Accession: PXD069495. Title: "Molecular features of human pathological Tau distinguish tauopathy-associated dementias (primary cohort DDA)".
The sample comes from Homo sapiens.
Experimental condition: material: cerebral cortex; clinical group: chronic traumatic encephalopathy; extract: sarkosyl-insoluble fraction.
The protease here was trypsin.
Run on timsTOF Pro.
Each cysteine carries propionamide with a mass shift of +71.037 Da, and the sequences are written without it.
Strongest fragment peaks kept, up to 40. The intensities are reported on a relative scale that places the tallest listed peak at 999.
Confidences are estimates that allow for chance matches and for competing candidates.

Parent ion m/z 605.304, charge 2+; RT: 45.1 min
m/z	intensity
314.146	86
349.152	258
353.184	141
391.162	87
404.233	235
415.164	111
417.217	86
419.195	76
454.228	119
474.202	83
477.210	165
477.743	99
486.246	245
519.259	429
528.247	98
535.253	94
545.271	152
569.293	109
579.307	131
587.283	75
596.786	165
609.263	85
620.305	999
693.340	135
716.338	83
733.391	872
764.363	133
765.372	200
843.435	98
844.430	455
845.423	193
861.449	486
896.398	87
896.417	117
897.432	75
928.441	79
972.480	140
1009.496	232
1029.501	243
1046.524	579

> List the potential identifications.
YGQQLTDWAK (prob. 0.99)

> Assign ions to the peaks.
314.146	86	internal GQQ
349.152	258	b3
353.184	141	unknown
391.162	87	unknown
404.233	235	y3
415.164	111	unknown
417.217	86	unknown
419.195	76	unknown
454.228	119	unknown
474.202	83	internal TDWA
477.210	165	b4
477.743	99	unknown
486.246	245	unknown
519.259	429	y4
528.247	98	unknown
535.253	94	unknown
545.271	152	unknown
569.293	109	unknown
579.307	131	unknown
587.283	75	unknown
596.786	165	precursor-NH3^2+
609.263	85	unknown
620.305	999	y5
693.340	135	unknown
716.338	83	unknown
733.391	872	y6
764.363	133	unknown
765.372	200	unknown
843.435	98	y7-H2O
844.430	455	y7-NH3
845.423	193	unknown
861.449	486	y7
896.398	87	unknown
896.417	117	unknown
897.432	75	unknown
928.441	79	unknown
972.480	140	y8-NH3
1009.496	232	unknown
1029.501	243	y9-NH3
1046.524	579	y9

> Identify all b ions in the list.
b3 and b4.